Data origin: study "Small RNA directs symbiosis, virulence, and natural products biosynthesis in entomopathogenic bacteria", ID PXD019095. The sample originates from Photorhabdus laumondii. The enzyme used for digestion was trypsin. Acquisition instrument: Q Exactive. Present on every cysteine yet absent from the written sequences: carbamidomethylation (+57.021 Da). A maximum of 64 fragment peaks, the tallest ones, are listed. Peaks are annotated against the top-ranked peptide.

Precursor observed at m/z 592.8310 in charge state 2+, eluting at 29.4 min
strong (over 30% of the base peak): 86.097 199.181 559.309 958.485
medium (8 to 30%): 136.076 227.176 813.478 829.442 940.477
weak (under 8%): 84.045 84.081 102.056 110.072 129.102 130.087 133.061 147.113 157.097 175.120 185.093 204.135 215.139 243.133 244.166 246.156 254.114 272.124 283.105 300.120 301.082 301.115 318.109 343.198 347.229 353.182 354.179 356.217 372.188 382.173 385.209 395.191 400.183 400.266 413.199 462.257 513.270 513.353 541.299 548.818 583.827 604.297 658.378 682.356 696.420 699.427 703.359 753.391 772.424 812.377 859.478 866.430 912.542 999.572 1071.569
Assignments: imm L/I = 86.097; a2 = 199.181; y9 = 958.485; y5 = 559.309; b2 = 227.176; y8 = 829.442; y9-18 = 940.477; y3 = 347.229; internal IE = 243.133; y10 = 1071.569; y1 = 147.113; y6 = 658.378; internal EGN = 301.115; y1-18 = 129.102; internal IE-28 = 215.139; internal EGN-18 = 283.105; y5-18 = 541.299; y7 = 772.424; imm E = 102.056; internal EGNV = 400.183; internal PDS = 300.120; imm K-17 = 84.081; precursor-18(2+) = 583.827; imm E-18 = 84.045; internal PDSL = 413.199; y4 = 462.257; y1-17 = 130.087; b3 = 356.217
Proposed peptides:
* IIEGNVPDSLK - very high, 99%
Modifications: none; Precursor error: +2.2 ppm; From protein: Type VI secretion system ATPase TssH (tssH, A0A6L9JWV4); Organism: Photorhabdus laumondii